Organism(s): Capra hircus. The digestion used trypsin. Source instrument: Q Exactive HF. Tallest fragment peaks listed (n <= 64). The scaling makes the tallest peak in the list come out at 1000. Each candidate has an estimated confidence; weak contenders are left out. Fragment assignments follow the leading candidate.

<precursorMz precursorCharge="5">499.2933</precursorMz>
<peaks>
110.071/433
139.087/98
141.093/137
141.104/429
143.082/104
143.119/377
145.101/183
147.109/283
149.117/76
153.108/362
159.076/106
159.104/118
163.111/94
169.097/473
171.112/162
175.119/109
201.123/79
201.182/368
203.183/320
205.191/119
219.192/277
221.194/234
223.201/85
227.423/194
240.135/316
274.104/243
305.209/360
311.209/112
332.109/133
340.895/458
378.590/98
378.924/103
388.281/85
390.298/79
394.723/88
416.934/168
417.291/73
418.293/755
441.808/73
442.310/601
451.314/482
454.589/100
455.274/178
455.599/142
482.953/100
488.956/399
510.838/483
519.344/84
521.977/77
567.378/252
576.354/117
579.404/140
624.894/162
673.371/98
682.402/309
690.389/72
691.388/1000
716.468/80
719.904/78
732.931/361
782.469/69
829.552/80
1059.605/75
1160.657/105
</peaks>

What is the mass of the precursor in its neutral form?
The value is 2491.430 Da, the product of (m/z − 1.00728) and 5.

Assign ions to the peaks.
451.314: y(1) +K(+304.21), 442.310: y(2)(2+) +K(+304.21), 510.838: y(3)(2+) +H, 340.895: y(3)(3+), 567.378: y(4)(2+) +I, 378.590: y(4)(3+), 624.894: y(5)(2+) +D, 416.934: y(5)(3+), 418.293: b(1) +(+304.21)-L, 519.344: b(2) +T, 691.388: b(4) +GD, 673.371: b(4)-18, 390.298: a(1), 240.135: internal PAA, 274.104: internal TGD, 110.071: imm(H), 305.209: cleaved tag, 378.924: y(4)(3+) iso1

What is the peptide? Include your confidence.
(+304.21)-LTGDPAAVTNDIHK(+304.21)K(+304.21) - high, 99%

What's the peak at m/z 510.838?
The peak at m/z 510.838 is y(3)(2+): the last 3 residues (HKK), charge 2+.

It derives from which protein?
Dystroglycan 1 (DAG1, A0A452ESY5), residues 612 to 626; number of other genes with the same peptide: 2.

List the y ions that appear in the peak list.
y1, y2, y3, y4 and y5.